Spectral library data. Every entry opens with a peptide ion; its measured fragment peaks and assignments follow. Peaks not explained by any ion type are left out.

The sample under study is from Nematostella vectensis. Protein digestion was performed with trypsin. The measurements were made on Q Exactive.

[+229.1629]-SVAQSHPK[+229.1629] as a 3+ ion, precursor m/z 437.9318
101.0710=8 imm. Q
110.0712=100 imm. H
197.1026=10 internal-SH-CO
200.1022=1 internal-AQ
207.0872=1 internal-SH-H2O
225.0973=3 internal-SH
230.1694=20 intact tag
376.2745=20 y(1)
388.2744=3 a(2)
416.2696=12 b(2)
459.3111=2 a(3)
473.3270=93 y(2)
487.3064=19 b(3)
587.3696=5 a(4)
592.3750=2 y(3)-H2O
610.3853=4 y(3)
615.3643=28 b(4)
674.4004=7 a(5)
684.3849=12 b(5)-H2O
697.4168=1 y(4)
702.3958=22 b(5)
811.4592=7 a(6)
821.4434=2 b(6)-H2O
839.4557=2 b(6)
Posterior probability: 99%

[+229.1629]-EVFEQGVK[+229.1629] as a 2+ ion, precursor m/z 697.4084
101.0709=12 imm. Q
102.0550=4 imm. E
230.1692=100 intact tag
331.2162=19 a(1)
359.2110=50 b(1)
376.2741=68 y(1)
430.2841=12 a(2)
458.2793=32 b(2)
475.3426=6 y(2)
532.3638=21 y(3)
577.3507=4 a(3)
605.3458=14 b(3)
660.4217=16 y(4)
706.3945=6 a(4)
734.3892=20 b(4)
771.4503=4 y(5)-H2O
789.4637=12 y(5)
834.4525=4 a(5)
862.4468=15 b(5)
919.4681=16 b(6)
936.5328=20 y(6)
990.5442=3 a(7)
1018.5378=11 b(7)
1035.6030=15 y(7)
Posterior probability: 99%

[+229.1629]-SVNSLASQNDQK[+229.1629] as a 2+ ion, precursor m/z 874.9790
230.1691=100 intact tag
289.2055=11 a(1)
317.2005=36 b(1)
376.2740=28 y(1)
388.2738=14 a(2)
416.2686=22 b(2)
486.3213=6 y(2)-H2O
487.3045=12 y(2)-NH3
502.3163=4 a(3)
504.3319=71 y(2)
530.3115=20 b(3)
589.3478=9 a(4)
599.3332=3 b(4)-H2O
617.3422=29 b(4)
702.4323=9 a(5)
712.4164=4 b(5)-H2O
730.4263=21 b(5)
733.3998=10 y(4)
801.4626=20 b(6)
861.4542=6 y(5)
888.4950=8 b(7)
948.4884=19 y(6)
1016.5537=4 b(8)
1019.5270=17 y(7)
1219.6429=5 y(9)
1228.6025=4 b(10)-NH3
1245.6215=14 b(10)
1333.6854=5 y(10)
Posterior probability: 99%

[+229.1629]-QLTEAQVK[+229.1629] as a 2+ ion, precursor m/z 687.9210
200.1023=2 internal-AQ
230.1693=100 intact tag
330.2324=25 a(1)
358.2274=71 b(1)
376.2744=54 y(1)
443.3161=7 a(2)
471.3112=28 b(2)
475.3423=25 y(2)
554.3491=2 b(3)-H2O
572.3586=16 b(3)
586.3727=4 y(3)-NH3
603.4007=19 y(3)
673.4033=5 a(4)
674.4372=30 y(4)
683.3892=3 b(4)-H2O
701.4001=31 b(4)
744.4415=3 a(5)
772.4367=22 b(5)
803.4797=13 y(5)
872.5019=6 a(6)
900.4943=35 b(6)
904.5267=30 y(6)
999.5623=17 b(7)
1017.6106=28 y(7)
Posterior probability: 99%